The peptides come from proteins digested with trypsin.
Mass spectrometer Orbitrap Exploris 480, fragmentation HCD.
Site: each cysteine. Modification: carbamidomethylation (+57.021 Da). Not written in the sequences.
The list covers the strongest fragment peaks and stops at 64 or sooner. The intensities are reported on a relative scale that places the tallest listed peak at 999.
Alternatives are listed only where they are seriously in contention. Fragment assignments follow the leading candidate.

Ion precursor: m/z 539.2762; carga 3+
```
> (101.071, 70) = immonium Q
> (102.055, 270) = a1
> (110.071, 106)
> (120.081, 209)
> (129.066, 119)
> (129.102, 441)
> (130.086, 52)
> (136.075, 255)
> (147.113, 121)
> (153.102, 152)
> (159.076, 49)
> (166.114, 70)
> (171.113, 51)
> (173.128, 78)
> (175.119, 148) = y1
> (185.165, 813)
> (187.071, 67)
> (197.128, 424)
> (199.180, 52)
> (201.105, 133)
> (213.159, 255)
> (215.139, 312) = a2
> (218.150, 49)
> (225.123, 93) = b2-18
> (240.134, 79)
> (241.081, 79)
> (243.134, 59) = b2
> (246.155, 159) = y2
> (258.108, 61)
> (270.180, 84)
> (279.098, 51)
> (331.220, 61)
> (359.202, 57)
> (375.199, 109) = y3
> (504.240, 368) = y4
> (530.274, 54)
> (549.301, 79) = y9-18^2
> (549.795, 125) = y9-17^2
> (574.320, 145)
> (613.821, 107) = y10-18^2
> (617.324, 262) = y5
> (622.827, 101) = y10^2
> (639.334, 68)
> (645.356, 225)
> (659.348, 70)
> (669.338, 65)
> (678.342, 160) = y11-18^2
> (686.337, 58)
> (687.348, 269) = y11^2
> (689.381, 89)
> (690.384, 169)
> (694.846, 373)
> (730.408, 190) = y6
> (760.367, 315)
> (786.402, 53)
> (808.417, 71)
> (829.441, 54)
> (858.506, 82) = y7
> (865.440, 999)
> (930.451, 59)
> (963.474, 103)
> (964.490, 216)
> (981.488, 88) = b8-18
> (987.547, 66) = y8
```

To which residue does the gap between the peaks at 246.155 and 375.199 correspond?
Subtraction gives 129.044, which matches the residue mass of glutamate (E) (129.043).

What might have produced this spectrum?
#1 EIEEQEKLIEEAR (confidence 99%)

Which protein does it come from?
ATP-dependent Clp protease ATP-binding subunit (DWW10_15395, A0A412Y3P0, Bacteroides intestinalis), residues 443 to 455; number of other genes with the same peptide: 4.

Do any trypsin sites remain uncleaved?
It contains 1, located after K7.